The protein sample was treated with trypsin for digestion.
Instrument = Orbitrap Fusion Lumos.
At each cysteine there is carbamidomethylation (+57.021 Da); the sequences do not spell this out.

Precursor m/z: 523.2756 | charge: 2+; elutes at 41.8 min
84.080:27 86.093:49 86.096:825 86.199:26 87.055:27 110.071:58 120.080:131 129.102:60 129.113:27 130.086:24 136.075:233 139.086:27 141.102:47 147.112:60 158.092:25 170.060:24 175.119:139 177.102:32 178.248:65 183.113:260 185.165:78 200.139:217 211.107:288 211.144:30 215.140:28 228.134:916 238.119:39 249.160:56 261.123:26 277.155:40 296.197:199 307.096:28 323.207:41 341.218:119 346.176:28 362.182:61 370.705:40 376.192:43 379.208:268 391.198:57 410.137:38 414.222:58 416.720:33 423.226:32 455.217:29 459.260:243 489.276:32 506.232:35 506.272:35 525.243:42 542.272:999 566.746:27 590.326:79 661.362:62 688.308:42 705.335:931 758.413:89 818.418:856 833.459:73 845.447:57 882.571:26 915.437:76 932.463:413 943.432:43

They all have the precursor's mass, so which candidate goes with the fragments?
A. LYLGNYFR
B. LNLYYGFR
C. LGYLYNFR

B; LNLYYGFR. Matched b and y ion counts: 3 for A, 8 for B and 2 for C.

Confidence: secure
Peak annotations: 86.096 immonium L/I | 87.055 immonium N | 120.080 immonium F | 129.113 immonium R | 136.075 immonium Y | 158.092 y1-NH3 | 175.119 y1 | 200.139 a2 | 211.107 b2-NH3 | 228.134 b2 | 249.160 LY-CO internal | 277.155 LY internal | 323.207 b3-H2O | 341.218 b3 | 362.182 y3-NH3 | 379.208 y3 | 391.198 NLY internal | 525.243 y4-NH3 | 542.272 y4 | 688.308 y5-NH3 | 705.335 y5 | 818.418 y6 | 915.437 y7-NH3 | 932.463 y7